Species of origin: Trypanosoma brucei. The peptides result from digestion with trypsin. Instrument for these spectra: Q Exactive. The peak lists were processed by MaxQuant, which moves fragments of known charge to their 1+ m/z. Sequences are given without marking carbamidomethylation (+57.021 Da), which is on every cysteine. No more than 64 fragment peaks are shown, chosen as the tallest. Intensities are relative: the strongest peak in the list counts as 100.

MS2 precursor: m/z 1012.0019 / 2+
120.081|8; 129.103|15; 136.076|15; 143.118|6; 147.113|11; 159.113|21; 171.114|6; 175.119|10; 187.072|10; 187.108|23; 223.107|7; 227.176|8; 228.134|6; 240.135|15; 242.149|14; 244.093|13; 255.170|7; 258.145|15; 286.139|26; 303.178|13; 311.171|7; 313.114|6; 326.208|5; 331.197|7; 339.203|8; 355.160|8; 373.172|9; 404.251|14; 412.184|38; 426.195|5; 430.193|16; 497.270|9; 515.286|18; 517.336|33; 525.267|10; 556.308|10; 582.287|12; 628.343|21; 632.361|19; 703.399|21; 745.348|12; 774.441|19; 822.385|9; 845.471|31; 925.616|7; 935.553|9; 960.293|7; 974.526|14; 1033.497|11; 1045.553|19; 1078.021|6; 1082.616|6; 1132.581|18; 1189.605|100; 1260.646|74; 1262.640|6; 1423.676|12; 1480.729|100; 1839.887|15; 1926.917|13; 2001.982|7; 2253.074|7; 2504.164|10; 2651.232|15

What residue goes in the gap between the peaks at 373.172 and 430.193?
Peak-to-peak difference 57.021; matches glycine (G), residue mass 57.021.

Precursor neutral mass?
Evaluating 2 × (m/z − 1.00728) gives 2021.989 Da.

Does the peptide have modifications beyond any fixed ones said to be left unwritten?
No.

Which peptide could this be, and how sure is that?
SVADGIGYAGSAEAAADLGSIK (prob. 99%)

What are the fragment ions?
| m/z | ion |
|---|---|
| 147.113 | y1 |
| 404.251 | y4 |
| 517.336 | y5 |
| 632.361 | y6 |
| 703.399 | y7 |
| 774.441 | y8 |
| 845.471 | y9 |
| 974.526 | y10 |
| 1045.553 | y11 |
| 1132.581 | y12 |
| 1189.605 | y13 |
| 1260.646 | y14 |
| 1480.729 | y16 |
| 187.108 | b2 |
| 258.145 | b3 |
| 373.172 | b4 |
| 430.193 | b5 |
| 129.103 | y1-H2O |
| 240.135 | b3-H2O |
| 355.160 | b4-H2O |
| 412.184 | b5-H2O |
| 525.267 | b6-H2O |
| 582.287 | b7-H2O |
| 745.348 | b8-H2O |
| 159.113 | a2 |
| 143.118 | internal-VA-CO |
| 171.114 | internal-VA |
| 187.072 | internal-AD |
| 228.134 | internal-GIG |
| 244.093 | internal-ADG |
| 286.139 | internal-VAD |
| 136.076 | Imm-Y |

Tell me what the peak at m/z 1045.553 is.
m/z 1045.553 corresponds to y11, i.e. the last 11 residues (AEAAADLGSIK), charge 1+.

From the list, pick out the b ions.
b2, b3, b4 and b5.